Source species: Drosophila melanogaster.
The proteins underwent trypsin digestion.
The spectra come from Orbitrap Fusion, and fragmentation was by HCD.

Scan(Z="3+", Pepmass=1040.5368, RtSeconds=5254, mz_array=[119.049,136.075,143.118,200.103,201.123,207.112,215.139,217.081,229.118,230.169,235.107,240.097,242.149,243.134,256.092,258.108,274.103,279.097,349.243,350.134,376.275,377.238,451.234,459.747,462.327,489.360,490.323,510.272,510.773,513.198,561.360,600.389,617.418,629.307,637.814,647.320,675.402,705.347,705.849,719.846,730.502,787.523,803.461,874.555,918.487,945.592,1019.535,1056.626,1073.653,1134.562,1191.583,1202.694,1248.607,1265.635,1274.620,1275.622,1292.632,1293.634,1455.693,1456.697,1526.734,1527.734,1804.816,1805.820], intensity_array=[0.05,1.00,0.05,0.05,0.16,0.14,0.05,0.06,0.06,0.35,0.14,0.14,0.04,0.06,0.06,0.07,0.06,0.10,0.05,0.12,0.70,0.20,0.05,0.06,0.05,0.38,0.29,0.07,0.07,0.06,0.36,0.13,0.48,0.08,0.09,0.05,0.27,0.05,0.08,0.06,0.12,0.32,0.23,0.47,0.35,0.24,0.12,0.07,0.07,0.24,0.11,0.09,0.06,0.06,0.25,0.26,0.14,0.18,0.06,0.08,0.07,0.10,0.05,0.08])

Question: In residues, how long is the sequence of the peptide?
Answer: 24 amino acid residues.

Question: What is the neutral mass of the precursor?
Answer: 3118.589 Da, where the mass equals 3 times (m/z − 1.00728).

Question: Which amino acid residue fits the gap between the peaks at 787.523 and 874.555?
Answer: It works out to 87.032, which fits serine (S) (residue mass 87.032).

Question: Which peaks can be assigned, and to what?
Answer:
  136.075 immonium Y
  376.275 y1
  617.418 y3
  874.555 y6
  489.360 y2
  561.360 b3
  230.169 whole tag
  918.487 b6
  787.523 y5
  490.323 b2
  675.402 b4
  1275.622 b10-H2O M+1
  1274.620 b10-H2O
  1134.562 b8
  945.592 y7
  803.461 b5
  377.238 b1
  1293.634 b10 M+1
  201.123 int(DI-CO)
  207.112 int(YA-CO)
  1292.632 b10
  235.107 int(YA)
  240.097 int(EQ-H2O)
  600.389 y3-NH3
  730.502 y4
  350.134 int(AYD)
  1019.535 b7
  1191.583 b9
  279.097 int(YD)
  1527.734 b12 M+1
  1202.694 y9
  1805.820 b14 M+1
  1456.697 b11 M+1
  258.108 int(EQ)
  1073.653 y8
  1526.734 b12
  1056.626 y8-NH3
  513.198 int(YAYD)
  256.092 int(TDG-H2O)
  274.103 int(TDG)
  1455.693 b11
  217.081 int(DT)
  243.134 int(IE)
  229.118 int(DI)
  349.243 a1
  462.327 a2
  200.103 int(QA)
  1804.816 b14
  215.139 int(IE-CO)
  242.149 int(IQ)

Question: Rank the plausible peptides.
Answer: [+229.1629]-FLANQDTDGTYAYDIEQASGIQIK[+229.1629]
Estimated probability: 0.99
Alternative assignments: none in contention

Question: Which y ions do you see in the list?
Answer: y1, y2, y3, y4, y5, y6, y7, y8 and y9.